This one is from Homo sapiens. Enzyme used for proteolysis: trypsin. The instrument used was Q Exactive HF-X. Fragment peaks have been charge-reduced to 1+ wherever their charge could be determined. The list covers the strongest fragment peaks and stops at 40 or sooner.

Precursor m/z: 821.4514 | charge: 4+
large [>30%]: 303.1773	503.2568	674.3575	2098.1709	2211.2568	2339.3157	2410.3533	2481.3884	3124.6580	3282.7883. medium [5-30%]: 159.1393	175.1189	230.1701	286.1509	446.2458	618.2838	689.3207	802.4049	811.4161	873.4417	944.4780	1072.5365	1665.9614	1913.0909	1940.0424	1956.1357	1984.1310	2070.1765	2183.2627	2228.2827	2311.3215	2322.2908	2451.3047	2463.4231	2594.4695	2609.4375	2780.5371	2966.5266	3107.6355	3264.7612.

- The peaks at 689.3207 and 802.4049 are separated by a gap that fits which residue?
  The residue matching the gap of 113.0842 is leucine or isoleucine (L/I), residue mass 113.0841.

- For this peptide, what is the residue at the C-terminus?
  It is arginine (R).

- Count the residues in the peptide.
  Peptide length = 23 residues.

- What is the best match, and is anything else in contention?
  [TMT6plex]-SEIDHVK[TMT6plex]K[TMT6plex]QC[Carbamidomethyl]ANLQAAIADAEQR
Confidence: 99%

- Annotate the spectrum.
  3282.7883 [parent] | 2098.1709 [b12] | 2339.3157 [b14] | 503.2568 [y4] | 674.3575 [b4] | 2410.3533 [b15] | 2481.3884 [b16] | 303.1773 [y2] | 2211.2568 [b13] | 2609.4375 [y19] | 944.4780 [y9] | 2183.2627 [a13] | 689.3207 [y6] | 873.4417 [y8] | 2311.3215 [a14] | 175.1189 [y1] | 2780.5371 [b19] | 230.1701 [cleaved tag] | 802.4049 [y7] | 1072.5365 [y10] | 618.2838 [y5] | 2070.1765 [a12] | 811.4161 [b5] | 2594.4695 [b17] | 1984.1310 [b11] | 1956.1357 [a11] | 2322.2908 [b14-NH3] | 286.1509 [y2-NH3] | 446.2458 [b2] | 1913.0909 [b10]

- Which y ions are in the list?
  y1, y2, y4, y5, y6, y7, y8, y9, y10 and y19.

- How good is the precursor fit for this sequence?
  The theoretical m/z is 821.4512, which gives an error of +0.2 ppm.